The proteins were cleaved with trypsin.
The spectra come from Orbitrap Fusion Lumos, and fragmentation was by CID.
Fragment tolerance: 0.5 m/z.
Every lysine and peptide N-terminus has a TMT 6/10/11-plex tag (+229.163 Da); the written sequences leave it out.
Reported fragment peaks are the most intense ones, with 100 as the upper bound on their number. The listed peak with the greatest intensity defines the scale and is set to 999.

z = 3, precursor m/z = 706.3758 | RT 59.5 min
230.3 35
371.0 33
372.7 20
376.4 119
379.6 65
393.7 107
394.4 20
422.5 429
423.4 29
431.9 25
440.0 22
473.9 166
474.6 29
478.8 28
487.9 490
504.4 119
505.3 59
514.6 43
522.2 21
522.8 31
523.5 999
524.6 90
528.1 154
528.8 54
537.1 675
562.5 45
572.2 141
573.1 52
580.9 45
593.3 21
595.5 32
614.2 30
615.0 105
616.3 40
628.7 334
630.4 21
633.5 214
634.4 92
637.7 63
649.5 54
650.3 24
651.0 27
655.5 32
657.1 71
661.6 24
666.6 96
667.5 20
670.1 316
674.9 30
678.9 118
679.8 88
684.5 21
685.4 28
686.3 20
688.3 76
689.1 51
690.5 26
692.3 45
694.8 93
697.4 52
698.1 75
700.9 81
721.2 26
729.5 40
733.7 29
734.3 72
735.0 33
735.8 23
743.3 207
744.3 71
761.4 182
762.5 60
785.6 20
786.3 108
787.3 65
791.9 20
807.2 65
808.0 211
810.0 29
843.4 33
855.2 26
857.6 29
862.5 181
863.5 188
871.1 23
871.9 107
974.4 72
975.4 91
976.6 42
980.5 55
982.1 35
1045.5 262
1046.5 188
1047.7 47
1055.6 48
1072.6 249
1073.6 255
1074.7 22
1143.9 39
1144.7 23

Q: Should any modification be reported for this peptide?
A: The answer is no.

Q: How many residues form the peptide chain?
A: 14 residues in total.

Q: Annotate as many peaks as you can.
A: 376.4 -> y1 +K, 504.4 -> y2 +Q, 633.5 -> y3 +E, 761.4 -> y4 +Q, 862.5 -> y5 +T, 975.4 -> y6 +L, 1072.6 -> y7 +P, 537.1 -> y7^2, 666.6 -> y10^2 +GMA, 649.5 -> b3 +YQQ, 786.3 -> b4 +H, 393.7 -> b4^2, 843.4 -> b5 +G, 422.5 -> b5^2, 974.4 -> b6 +M, 487.9 -> b6^2, 1045.5 -> b7 +A, 523.5 -> b7^2, 628.7 -> b9^2 +PL, 678.9 -> b10^2 +T, 743.3 -> b11^2 +Q, 528.1 -> y7-H2O^2, 670.1 -> b10-H2O^2, 572.2 -> y8^2 or b8^2, 634.4 -> y3 13C, 762.5 -> y4 13C, 787.3 -> b4 13C, 976.6 -> y6 13C, 1046.5 -> b7 13C

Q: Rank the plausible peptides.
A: YQQHGMAPLTQEQK
Confidence in the match: probable

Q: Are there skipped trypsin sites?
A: No missed cleavages.

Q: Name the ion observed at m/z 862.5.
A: You are looking at y5 at m/z 862.5, which corresponds to the last 5 residues (TQEQK), charge 1+.

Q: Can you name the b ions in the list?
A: b3, b4, b5, b6, b7, b9, b10 and b11.